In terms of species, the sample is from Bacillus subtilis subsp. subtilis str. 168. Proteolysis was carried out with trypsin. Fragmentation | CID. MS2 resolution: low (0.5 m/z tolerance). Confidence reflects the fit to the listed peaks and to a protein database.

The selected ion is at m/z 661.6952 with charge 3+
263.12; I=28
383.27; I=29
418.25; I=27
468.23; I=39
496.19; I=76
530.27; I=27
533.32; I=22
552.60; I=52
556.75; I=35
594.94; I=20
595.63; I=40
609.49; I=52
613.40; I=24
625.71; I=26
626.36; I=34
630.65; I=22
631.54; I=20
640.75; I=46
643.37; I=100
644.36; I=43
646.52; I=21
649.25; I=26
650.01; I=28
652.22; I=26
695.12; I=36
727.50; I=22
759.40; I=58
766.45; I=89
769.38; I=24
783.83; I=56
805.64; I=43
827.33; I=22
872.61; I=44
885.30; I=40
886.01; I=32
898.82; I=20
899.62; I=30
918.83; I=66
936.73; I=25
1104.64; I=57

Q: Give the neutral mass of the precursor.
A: 1982.064 Da = 3 × (m/z − 1.00728).

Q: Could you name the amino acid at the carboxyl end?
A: That is lysine (K).

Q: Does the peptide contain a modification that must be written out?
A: Negative.

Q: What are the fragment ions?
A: 533.32 = y9++, 552.60 = y4, 595.63 = b6, 609.49 = b12++, 646.52 = y11++, 650.01 = b13-H2O++, 695.12 = y12++, 766.45 = y6, 805.64 = b8, 886.01 = y16++, 918.83 = b9 or b17++, 936.73 = y8, 1104.64 = b11

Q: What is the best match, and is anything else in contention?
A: IVGPEVPLIEGLVDEFEK 99%

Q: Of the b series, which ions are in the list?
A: b6, b8, b11 and b12.

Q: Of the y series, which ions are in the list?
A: y4, y6, y8, y9, y11, y12 and y16.